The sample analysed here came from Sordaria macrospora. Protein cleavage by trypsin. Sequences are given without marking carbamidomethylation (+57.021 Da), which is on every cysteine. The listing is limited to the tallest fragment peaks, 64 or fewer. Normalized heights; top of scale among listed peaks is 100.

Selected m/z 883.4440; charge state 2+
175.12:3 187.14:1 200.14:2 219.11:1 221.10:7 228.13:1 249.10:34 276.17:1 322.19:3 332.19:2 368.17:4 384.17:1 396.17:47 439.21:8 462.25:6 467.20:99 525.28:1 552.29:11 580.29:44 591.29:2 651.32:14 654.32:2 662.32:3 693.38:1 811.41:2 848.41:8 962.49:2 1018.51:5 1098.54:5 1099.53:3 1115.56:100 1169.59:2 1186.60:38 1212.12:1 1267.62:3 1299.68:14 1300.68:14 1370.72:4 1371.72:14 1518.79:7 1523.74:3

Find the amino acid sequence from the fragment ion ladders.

The neutral mass of the precursor (m/z 883.4440, 2+) is 1764.873 Da.

Here is the y series, read from the C-terminus and starting from water plus a proton (19.018):
y1 175.12: +156.10 = R
y2 276.17: +101.05 = T
y3 462.25: +186.08 = W
y4 591.29: +129.04 = E
y5 662.32: +71.03 = A
y6 848.41: +186.09 = W
y8 1018.51: +170.10 = a gap consistent with A + V, or G + L/I
y9 1115.56: +97.05 = P
y10 1186.60: +71.04 = A
y11 1299.68: +113.08 = L/I
y12 1370.72: +71.04 = A
Gap from the last y ion to MH+: 395.16 = a gap, not read here

The b ladder begins at 1.007 (a proton) and is read from the N-terminus:
b2 249.10: +248.09 = a gap consistent with M(+15.99) + T
b3 396.17: +147.07 = F
b4 467.20: +71.03 = A
b5 580.29: +113.09 = L/I
b6 651.32: +71.03 = A

Sequence with mass gaps: (248.09 Da)FALAP(170.10 Da)WAEWTR. Mass does not tell L from I, so L stands for either.

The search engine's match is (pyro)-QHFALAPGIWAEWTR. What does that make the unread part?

The gap of 248.09 is (pyro)-QH, calculated 248.091.
The gap of 170.10 is GI, calculated 170.106.
Whole peptide: calculated 1764.874 Da, measured 1764.873.

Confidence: 0.99
Annotation: y1 at 175.12, y2 at 276.17, y3 at 462.25, y4 at 591.29, y5 at 662.32, y6 at 848.41, y8 at 1018.51, y9 at 1115.56, y10 at 1186.60, y11 at 1299.68, y12 at 1370.72, b2 at 249.10, b3 at 396.17, b4 at 467.20, b5 at 580.29, b6 at 651.32, y9-NH3 at 1098.54, a2 at 221.10, a3 at 368.17, a4 at 439.21, a5 at 552.29, int. FA at 219.11, int. FAL at 332.19, int. PGIWA at 525.28, int. PGIWAE at 654.32, y11 isotope at 1300.68